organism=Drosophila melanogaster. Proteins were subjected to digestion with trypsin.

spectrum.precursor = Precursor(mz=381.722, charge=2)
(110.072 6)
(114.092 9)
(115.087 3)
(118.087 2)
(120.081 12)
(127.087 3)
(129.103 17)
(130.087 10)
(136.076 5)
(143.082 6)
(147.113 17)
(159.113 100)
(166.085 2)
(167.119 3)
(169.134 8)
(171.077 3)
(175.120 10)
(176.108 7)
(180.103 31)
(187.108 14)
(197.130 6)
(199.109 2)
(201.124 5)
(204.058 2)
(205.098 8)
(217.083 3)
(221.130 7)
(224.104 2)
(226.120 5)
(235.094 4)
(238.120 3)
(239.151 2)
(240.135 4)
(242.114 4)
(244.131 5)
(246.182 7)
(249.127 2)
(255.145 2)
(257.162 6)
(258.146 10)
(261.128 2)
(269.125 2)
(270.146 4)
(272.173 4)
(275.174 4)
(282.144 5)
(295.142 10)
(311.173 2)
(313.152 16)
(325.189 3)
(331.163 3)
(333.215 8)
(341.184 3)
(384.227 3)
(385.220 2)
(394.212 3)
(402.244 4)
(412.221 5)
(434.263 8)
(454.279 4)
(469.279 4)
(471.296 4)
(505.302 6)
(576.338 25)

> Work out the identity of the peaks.
a2 at 159.113 | y6 at 576.338 | y1-H2O at 129.103 | y1 at 147.113 | b2 at 187.108 | b3 at 258.146 | y1-NH3 at 130.087 | y3 at 333.215 | y4 at 434.263 | y2 at 246.182 | y5 at 505.302 | int AA at 143.082 | int AAT-H2O at 226.120 | int AAT at 244.131 | b5-H2O at 412.221 | b3-H2O at 240.135 | int AA-CO at 115.087 | int AATS at 331.163 | b4-H2O at 311.173

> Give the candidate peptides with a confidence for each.
SVAATSVK
Reliability: 99%